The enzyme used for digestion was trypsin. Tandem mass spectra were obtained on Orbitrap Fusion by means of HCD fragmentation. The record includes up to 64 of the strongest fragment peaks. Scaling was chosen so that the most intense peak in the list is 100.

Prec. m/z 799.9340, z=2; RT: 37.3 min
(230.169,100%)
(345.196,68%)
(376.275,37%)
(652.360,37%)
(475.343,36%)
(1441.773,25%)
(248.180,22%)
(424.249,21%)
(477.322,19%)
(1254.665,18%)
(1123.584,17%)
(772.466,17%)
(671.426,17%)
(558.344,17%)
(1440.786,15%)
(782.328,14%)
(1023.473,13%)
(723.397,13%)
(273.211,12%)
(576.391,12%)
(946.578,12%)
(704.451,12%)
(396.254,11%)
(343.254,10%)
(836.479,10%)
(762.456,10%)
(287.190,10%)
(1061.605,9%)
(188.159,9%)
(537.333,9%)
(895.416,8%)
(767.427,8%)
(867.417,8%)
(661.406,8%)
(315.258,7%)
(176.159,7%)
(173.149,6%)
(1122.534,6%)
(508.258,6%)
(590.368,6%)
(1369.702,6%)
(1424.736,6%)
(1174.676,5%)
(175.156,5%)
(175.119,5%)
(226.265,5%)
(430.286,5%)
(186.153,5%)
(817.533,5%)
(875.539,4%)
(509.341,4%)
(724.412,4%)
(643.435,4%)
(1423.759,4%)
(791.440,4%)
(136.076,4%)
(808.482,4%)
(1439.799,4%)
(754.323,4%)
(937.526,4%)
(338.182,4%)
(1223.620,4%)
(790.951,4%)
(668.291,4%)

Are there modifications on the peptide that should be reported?
Yes, specifically a TMT 6/10/11-plex tag on the N-terminus, deamidation on N1, carbamidomethylation on C3 and a TMT 6/10/11-plex tag on K9.

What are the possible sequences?
* (tmt)-N(deam)YC(cam)NIQVTK(tmt)	0.99

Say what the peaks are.
  230.169 tag ion
  345.196 b1
  376.275 y1
  477.322 y2
  1254.665 y8
  782.328 b4
  1023.473 b6
  576.391 y3
  704.451 y4
  895.416 b5
  867.417 a5
  1122.534 b7
  508.258 b2
  817.533 y5
  136.076 Y immonium
  668.291 b3

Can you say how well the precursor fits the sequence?
The calculated m/z is 799.9343, so the error is -0.3 ppm.

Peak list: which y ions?
y1, y2, y3, y4, y5 and y8.

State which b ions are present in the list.
b1, b2, b3, b4, b5, b6 and b7.